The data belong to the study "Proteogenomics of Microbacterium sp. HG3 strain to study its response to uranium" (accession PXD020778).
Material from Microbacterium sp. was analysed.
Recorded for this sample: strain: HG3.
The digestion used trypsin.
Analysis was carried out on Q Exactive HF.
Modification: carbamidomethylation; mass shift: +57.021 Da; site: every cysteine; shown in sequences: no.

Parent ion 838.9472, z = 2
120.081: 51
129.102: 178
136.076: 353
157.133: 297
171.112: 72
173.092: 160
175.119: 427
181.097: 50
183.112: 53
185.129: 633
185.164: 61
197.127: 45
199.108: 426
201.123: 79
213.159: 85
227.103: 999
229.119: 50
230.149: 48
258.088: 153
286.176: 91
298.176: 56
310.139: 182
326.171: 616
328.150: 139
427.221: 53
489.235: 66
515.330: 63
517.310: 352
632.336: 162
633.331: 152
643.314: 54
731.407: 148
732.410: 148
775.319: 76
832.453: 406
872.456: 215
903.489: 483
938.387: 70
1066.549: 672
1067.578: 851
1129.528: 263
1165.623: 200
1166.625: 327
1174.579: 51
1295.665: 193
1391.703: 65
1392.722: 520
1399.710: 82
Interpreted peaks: 175.119 y1 +R | 517.310 y5 | 632.336 y6 +D | 731.407 y7 +V | 832.453 y8 +T | 903.489 y9 +A | 1066.549 y10 +Y | 1165.623 y11 +V | 185.129 b2 +LA | 286.176 b3 +T | 157.133 a2 | 310.139 int TPE-H2O | 326.171 int PEV | 328.150 int TPE | 427.221 int TPEV | 489.235 int PEVY | 136.076 Y immonium
Putative peptide: LATPEVYATVDAASLR
Estimated probability: 99%
Chemical formula: C74H121N19O25
Calculated monoisotopic mass: 1675.8781 Da
Intensity explained: 48%
Bond coverage: 10 of 15
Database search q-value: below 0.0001